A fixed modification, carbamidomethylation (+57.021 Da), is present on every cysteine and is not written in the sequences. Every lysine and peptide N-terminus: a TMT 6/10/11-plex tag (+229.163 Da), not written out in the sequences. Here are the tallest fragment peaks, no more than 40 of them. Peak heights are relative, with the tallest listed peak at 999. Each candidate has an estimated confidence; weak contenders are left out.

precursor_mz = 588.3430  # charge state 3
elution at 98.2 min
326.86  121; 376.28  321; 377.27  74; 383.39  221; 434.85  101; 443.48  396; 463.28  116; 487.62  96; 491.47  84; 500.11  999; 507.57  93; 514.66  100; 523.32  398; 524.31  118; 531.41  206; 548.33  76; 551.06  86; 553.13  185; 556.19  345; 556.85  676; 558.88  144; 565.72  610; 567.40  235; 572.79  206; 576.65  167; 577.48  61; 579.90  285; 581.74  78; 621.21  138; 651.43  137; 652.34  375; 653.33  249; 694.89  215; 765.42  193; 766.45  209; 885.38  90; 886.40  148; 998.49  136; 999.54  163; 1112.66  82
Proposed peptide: SVLNNQLLEM[+15.9949]K
Chance of being right: 99%
Mods: oxidation on M10 | Backbone bonds with an ion: 5 of 10 | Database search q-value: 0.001 | Protein: CAP-Gly domain-containing linker protein 1 (CLIP1, P30622) | Residues: 1204-1214 | Order not shown by the fragments: S1-Q6
Ion assignments: 326.86 -> y3^2+, 376.28 -> y1, 377.27 -> y1 iso1, 383.39 -> y4^2+, 443.48 -> b6^2+, 500.11 -> b7^2+, 523.32 -> y2, 524.31 -> y2 iso1, 556.19 -> b8^2+, 621.21 -> b9^2+, 652.34 -> y3, 765.42 -> y4, 885.38 -> b6, 998.49 -> b7

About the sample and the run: The biological source of the sample is Homo sapiens. Sample details: run type: fraction series; strain: Jurkat; material: cells; health: T-cell acute lymphoblastic leukemia cell line; time: 4 hours; tmt channels: vehicle (DMSO) x3, ALV1 1 µM, ALV2 1 µM; fraction: 6. For digestion, trypsin was used. Recorded with CID fragmentation (instrument: Orbitrap Fusion Lumos). Expect fragment mass errors of up to 0.5 m/z.